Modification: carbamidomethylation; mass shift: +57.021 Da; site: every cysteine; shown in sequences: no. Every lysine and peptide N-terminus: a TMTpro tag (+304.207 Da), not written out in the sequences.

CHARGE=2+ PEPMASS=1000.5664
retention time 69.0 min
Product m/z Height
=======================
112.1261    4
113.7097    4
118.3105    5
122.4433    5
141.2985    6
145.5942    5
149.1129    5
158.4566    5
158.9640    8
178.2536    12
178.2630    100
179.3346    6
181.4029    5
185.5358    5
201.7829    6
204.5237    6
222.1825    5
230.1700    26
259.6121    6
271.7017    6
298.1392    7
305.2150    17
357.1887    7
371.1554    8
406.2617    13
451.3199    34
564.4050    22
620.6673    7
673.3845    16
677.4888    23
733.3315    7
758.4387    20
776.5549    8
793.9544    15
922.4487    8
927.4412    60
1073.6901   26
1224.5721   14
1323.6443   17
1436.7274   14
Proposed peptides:
1. TMSTSDPAEVLIK [very strong]
Chemical formula: C75[13C]14H152N16[15N]4O28S; Calculated mass: 1999.1157 Da; Mass error: +1.3 ppm; Intensity explained: 46%; From protein: Protein LYRIC (Mtdh, Q80WJ7); Position in protein: 489-501; Organism: Mus musculus; Residues whose order the peaks leave open: M2-D6, P7-E9
Annotated peaks: PAE internal = 298.1392; tag ion = 305.2150; SDPA internal = 371.1554; b1 = 406.2617; y1 = 451.3199; y2 = 564.4050; y3 = 677.4888; y4 = 776.5549; b6 = 927.4412; y7 = 1073.6901; b9 = 1224.5721; b10 = 1323.6443; b11 = 1436.7274

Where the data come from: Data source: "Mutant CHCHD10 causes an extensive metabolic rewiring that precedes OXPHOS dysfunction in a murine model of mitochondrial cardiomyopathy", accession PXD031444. The origin of the sample is Mus musculus. Peptides were produced with trypsin as the protease. The mass spectrometer used was Orbitrap Fusion Lumos, with HCD as the fragmentation method.